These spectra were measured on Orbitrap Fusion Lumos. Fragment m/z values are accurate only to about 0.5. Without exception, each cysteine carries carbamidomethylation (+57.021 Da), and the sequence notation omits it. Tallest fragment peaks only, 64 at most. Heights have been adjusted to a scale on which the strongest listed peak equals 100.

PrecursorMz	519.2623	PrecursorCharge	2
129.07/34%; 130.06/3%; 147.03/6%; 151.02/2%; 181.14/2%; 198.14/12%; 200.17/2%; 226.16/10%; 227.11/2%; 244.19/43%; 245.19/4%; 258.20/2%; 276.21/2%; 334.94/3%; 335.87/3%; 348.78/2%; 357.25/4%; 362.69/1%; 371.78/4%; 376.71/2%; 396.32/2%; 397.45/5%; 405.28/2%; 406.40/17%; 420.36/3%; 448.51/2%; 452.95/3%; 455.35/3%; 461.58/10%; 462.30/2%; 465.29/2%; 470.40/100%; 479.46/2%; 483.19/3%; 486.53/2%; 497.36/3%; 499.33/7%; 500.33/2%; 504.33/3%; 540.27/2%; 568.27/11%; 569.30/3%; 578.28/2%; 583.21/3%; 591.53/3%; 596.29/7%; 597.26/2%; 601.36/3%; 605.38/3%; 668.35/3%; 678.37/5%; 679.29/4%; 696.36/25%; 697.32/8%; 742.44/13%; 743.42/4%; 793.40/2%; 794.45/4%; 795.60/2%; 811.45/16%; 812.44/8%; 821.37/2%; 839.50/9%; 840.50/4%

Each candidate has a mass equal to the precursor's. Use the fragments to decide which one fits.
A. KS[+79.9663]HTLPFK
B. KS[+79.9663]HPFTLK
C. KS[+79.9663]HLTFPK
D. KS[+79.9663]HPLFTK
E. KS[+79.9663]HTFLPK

Answer: E
Matching the b and y ions to the spectrum gives 6 for A, 5 for B, 8 for C, 5 for D and 10 for E.

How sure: 0.99
Fragment assignments: 129.07 y1-H2O, 147.03 y1, 198.14 b2-H3PO4, 226.16 y2-H2O, 244.19 y2, 357.25 y3, 406.40 y7-H3PO4++, 470.40 precursor-H3PO4++, 504.33 y4, 583.21 b5-H3PO4, 605.38 y5, 696.36 b6-H3PO4, 697.32 b6-H3PO4 iso1, 742.44 y6, 743.42 y6 iso1, 793.40 b7-H3PO4, 794.45 b6, 795.60 b6 iso1, 811.45 y7-H3PO4, 812.44 y7-H3PO4 iso1